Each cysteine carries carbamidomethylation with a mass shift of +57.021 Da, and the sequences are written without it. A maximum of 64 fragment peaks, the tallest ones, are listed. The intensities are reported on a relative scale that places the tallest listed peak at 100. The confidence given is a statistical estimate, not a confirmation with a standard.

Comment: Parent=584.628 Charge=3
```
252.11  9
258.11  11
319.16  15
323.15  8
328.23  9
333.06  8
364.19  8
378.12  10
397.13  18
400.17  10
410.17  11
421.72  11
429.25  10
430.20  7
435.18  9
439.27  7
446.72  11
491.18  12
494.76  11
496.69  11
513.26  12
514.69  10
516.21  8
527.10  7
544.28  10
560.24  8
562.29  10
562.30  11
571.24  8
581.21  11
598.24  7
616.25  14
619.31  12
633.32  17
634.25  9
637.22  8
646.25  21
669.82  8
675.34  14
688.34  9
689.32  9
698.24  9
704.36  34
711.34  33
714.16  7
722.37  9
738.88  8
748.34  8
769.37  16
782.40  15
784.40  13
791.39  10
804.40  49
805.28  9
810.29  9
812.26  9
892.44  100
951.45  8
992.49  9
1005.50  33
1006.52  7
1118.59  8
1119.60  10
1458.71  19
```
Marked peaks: 319.16: y3+ +DGK, 562.29: y5+ +DK, 633.32: y6+ +A, 704.36: y7+ +A, 892.44: y9+ +ST, 446.72: y9++, 1118.59: y11+ +LL, 738.88: y14++ +QET, 782.40: y15++ +S, 429.25: y4-H2O+, 544.28: y5-H2O+, 258.11: b3-H2O+, 616.25: b6-H2O+, 430.20: internal ADKD, 1119.60: y11+ iso1
Putative peptide: TSSQETLLSTAADKDGK
Estimated confidence: 98%
Other possibilities: none
Modified residues: none; Chemical formula: C71H122N20O31; Calculated mass: 1750.8585 Da; Explained intensity: 33%; Bond coverage: 8 of 16; Protein match: Cylicin-2 (Cylc2, A0A571BEE2); Protein's organism: Mus musculus; Neutral mass: 1750.862 Da; Cleavage: one end was not made by the enzyme; Order not shown by the fragments: T1-S2, Q4-T6, S9-T10, D13-K14, D15-K17

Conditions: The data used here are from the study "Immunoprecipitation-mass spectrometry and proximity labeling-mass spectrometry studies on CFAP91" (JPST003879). The biological material was derived from Mus musculus. Recorded for this sample: method: nanoLC-MS/MS, timsTOF Pro. Proteolysis was carried out with trypsin.